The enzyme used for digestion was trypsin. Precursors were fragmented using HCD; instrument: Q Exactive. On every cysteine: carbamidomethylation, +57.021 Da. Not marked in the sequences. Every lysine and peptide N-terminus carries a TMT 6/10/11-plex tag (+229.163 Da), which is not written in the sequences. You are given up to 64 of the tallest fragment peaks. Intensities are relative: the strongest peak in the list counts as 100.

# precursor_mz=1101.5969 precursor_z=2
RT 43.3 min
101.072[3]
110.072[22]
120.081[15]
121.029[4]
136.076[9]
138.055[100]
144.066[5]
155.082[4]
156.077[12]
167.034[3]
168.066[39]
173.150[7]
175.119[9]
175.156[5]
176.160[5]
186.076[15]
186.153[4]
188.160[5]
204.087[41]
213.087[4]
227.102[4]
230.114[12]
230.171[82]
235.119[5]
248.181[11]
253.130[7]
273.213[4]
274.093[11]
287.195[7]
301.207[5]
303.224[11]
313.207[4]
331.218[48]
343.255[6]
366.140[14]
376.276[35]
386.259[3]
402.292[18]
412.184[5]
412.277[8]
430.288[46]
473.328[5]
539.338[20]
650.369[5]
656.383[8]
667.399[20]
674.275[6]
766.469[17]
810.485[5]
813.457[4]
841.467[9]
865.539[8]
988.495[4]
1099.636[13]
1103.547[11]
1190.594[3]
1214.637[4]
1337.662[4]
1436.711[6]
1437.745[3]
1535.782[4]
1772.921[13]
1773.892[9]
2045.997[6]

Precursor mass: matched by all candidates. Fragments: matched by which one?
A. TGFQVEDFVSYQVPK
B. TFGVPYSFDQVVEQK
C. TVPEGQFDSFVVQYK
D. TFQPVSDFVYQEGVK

Choice C, TVPEGQFDSFVVQYK.

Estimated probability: 0.99
Fragment assignments:
101.072 Imm-Q
120.081 Imm-F
136.076 Imm-Y
230.171 tag ion
303.224 a1
331.218 b1
376.276 y1
402.292 a2
412.184 internal-PEGQ
412.277 b2-H2O
430.288 b2
539.338 y2
650.369 y3-NH3
656.383 b4
667.399 y3
674.275 internal-PEGQFD
766.469 y4
841.467 b6
865.539 y5
1099.636 y7
1103.547 b8
1190.594 b9
1337.662 b10
1436.711 b11
1535.782 b12
1772.921 y13